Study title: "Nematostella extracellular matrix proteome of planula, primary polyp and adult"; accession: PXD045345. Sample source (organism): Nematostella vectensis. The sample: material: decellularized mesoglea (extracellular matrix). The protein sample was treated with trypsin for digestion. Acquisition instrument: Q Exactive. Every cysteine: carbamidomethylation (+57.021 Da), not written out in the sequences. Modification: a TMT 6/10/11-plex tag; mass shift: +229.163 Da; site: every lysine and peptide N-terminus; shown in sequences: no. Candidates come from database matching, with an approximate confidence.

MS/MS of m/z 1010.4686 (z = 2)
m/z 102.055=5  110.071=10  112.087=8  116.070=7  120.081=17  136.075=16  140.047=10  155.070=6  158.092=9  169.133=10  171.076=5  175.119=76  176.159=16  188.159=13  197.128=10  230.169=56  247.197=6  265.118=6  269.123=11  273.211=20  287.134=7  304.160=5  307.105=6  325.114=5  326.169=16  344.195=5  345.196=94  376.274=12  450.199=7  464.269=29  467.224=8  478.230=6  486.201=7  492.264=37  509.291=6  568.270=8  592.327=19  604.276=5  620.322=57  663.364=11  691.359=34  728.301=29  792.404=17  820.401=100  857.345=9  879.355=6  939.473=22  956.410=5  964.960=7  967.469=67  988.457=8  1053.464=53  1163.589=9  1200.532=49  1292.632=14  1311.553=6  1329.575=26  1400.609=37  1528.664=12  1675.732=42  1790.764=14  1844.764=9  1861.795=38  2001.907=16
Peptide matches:
1. DFQAEFPVQ(deam)CTYER (confident, 99%)
Modified residues: deamidation on Q9
Elemental formula: C87[13C]4H131N20[15N]O29S
Mass error: -1.0 ppm
Matched intensity: 81%
Backbone bonds with an ion: 13 of 13
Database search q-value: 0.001
Protein match: ZP domain-containing protein (NEMVEDRAFT_v1g204835, A7S0C8)
Position in protein: 152-165
Taxon: Nematostella vectensis
Precursor neutral mass: 2018.923 Da
Explained peaks: 102.055 = immonium E | 112.087 = immonium R-NH3 | 120.081 = immonium F | 136.075 = immonium Y | 158.092 = y1-NH3 | 169.133 = internal PV-CO | 175.119 = y1 | 197.128 = internal PV | 230.169 = cleaved tag | 265.118 = internal TY | 287.134 = y2-NH3 | 304.160 = y2 | 326.169 = internal PVQ(deam) | 344.195 = internal FPV | 345.196 = b1 | 450.199 = y3-NH3 | 464.269 = a2 | 467.224 = y3 | 486.201 = internal PVQ(deam)C | 492.264 = b2 | 568.270 = y4 | 592.327 = a3 | 620.322 = b3 | 663.364 = a4 | 691.359 = b4 | 728.301 = y5 | 792.404 = a5 | 820.401 = b5 | 857.345 = y6 | 939.473 = a6 | 956.410 = y7 | 967.469 = b6 | 1053.464 = y8 | 1163.589 = b8 | 1200.532 = y9 | 1292.632 = b9 | 1311.553 = y10-H2O | 1329.575 = y10 | 1400.609 = y11 | 1528.664 = y12 | 1675.732 = y13